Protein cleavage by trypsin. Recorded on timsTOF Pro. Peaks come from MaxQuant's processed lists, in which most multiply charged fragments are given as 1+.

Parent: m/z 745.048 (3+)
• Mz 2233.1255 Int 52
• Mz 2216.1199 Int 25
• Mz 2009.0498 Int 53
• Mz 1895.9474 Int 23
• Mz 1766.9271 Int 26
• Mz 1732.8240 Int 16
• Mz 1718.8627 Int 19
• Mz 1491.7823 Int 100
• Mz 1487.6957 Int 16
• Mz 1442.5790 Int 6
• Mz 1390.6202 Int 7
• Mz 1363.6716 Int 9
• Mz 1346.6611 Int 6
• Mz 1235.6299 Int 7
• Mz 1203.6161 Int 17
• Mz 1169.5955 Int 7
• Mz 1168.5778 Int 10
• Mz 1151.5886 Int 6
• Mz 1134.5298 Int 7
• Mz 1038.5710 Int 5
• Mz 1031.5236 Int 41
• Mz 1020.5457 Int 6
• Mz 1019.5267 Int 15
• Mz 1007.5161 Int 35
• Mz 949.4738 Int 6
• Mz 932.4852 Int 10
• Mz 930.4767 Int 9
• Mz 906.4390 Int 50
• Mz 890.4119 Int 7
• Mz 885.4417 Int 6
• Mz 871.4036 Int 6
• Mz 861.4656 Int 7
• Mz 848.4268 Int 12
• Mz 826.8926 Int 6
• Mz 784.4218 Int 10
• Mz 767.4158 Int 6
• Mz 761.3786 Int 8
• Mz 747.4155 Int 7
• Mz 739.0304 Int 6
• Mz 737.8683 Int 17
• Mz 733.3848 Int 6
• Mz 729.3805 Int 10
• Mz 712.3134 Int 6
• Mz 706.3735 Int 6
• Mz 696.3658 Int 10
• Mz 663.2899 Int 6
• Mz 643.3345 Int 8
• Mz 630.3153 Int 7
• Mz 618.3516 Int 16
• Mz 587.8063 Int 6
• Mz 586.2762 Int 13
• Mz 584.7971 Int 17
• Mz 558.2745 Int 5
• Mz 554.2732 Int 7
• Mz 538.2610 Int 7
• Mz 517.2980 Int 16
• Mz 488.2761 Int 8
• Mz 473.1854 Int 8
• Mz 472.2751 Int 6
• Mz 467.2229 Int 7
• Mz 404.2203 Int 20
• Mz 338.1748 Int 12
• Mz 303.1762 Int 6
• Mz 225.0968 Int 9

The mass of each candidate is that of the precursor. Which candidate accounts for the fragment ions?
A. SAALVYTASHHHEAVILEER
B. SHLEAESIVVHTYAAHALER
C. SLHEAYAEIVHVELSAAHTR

B; SHLEAESIVVHTYAAHALER. The number of matched b and y ions is 1 for A, 13 for B and 4 for C.

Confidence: confident, 99%
Peak identities:
488.2761	y4
696.3658	y6
767.4158	y7
930.4767	y8
1031.5236	y9
1168.5778	y10
584.7971	y10^2
1766.9271	y16
1895.9474	y17
2009.0498	y18
225.0968	b2
467.2229	b4
538.2610	b5
643.3345	b12-H2O^2
2233.1255	parent